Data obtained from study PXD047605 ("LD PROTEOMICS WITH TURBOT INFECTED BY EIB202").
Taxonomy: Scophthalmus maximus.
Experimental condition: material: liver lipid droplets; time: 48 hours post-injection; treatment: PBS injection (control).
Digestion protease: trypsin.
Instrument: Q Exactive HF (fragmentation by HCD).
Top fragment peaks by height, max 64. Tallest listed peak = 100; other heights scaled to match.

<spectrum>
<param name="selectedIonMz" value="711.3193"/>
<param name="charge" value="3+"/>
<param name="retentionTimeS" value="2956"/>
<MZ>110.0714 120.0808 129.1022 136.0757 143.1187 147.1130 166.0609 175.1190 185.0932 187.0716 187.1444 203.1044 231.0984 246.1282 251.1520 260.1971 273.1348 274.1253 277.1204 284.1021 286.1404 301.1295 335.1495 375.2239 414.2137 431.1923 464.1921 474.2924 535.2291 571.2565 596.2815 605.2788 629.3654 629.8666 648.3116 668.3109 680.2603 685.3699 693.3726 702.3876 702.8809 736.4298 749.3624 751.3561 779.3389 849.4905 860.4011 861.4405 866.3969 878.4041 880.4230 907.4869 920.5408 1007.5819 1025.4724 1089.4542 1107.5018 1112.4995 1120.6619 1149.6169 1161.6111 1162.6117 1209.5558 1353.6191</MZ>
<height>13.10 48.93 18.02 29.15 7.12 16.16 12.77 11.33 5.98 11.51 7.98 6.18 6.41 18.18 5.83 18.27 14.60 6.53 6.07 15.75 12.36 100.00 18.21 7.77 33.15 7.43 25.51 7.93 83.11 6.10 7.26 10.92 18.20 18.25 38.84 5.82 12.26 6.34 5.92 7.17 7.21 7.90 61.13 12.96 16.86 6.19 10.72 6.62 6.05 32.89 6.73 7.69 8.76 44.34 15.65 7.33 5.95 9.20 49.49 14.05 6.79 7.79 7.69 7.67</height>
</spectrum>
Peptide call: EGVYC[Carbamidomethyl]AVSGPSFETIAEC[Carbamidomethyl]R
Reliability: firm
Mods: carbamidomethylation on C5 and carbamidomethylation on C18
Chemical formula: C90H138N24O32S2
Mass error: +0.5 ppm
Explained intensity: 45%
Identified fragments: 120.08 is imm F | 136.08 is imm Y | 175.12 is y1 | 185.09 is internal PS | 187.07 is b2 | 203.10 is internal ET-CO | 231.10 is internal ET | 277.12 is internal FE | 286.14 is b3 | 335.15 is y2 | 431.19 is b4-H2O | 464.19 is y3 | 535.23 is y4 | 596.28 is y10-H2O^2 | 605.28 is y10^2 | 648.31 is y5 | 749.36 is y6 | 779.34 is b7 | 860.40 is y7-H2O | 878.40 is y7 | 1025.47 is y8 | 1112.50 is y9 | 1209.56 is y10 | 1353.62 is y12
Probable co-eluting peptide: YHISALYVVDLK [z=2] - 147.11 is y1 | 260.20 is y2 | 301.13 is b2 | 375.22 is y3 | 414.21 is b3 | 474.29 is y4 | 685.37 is b6 | 920.54 is y8 | 1007.58 is y9 | 1120.66 is y10